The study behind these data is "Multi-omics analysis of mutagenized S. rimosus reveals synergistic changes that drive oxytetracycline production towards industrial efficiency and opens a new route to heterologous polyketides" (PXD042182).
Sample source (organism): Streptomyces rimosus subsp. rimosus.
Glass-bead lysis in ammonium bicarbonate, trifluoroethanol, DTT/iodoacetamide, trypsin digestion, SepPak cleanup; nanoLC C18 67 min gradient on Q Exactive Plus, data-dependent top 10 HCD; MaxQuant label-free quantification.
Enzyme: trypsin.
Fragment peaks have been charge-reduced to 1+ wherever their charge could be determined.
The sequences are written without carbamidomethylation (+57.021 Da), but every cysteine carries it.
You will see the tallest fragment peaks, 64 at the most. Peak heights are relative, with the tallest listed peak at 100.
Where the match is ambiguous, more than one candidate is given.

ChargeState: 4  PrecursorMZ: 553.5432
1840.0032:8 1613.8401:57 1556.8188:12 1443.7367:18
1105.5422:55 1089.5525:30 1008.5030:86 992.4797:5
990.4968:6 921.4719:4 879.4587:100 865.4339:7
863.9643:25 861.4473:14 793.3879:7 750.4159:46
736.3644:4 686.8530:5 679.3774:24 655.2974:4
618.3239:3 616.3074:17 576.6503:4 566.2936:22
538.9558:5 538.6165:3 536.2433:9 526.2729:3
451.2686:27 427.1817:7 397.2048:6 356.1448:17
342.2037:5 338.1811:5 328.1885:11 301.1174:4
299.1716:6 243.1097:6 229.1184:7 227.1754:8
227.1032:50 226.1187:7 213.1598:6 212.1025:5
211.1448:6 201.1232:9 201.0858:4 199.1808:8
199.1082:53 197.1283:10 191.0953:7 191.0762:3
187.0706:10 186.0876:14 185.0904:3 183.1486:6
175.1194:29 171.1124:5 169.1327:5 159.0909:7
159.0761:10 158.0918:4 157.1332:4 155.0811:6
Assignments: 175.1194 (y1), 618.3239 (y10++), 686.8530 (y11++), 1443.7367 (y12), 1556.8188 (y13), 1613.8401 (y14), 538.6165 (y14+++), 863.9643 (y15++), 1840.0032 (y16), 187.0706 (b2), 158.0918 (y1-NH3), 566.2936 (y9-NH3++), 750.4159 (b8-H2O), 159.0761 (a2), 299.1716 (internal GQI), 328.1885 (internal VVE), 538.9558 (y14+++ isotope)
Best match: ADGQILGLAHSDRDVVEFLR - fairly high
Modifications: none; Molecular formula: C96H155N29O31; Calculated mass: 2210.1444 Da; Protein match: Uncharacterized protein (SRIMR7_28975, A0ABY3Z791); Protein positions: 20-39; Neutral mass: 2210.144 Da; Order not fixed by the main ion series: A1-D2, G3-Q4, S11-L19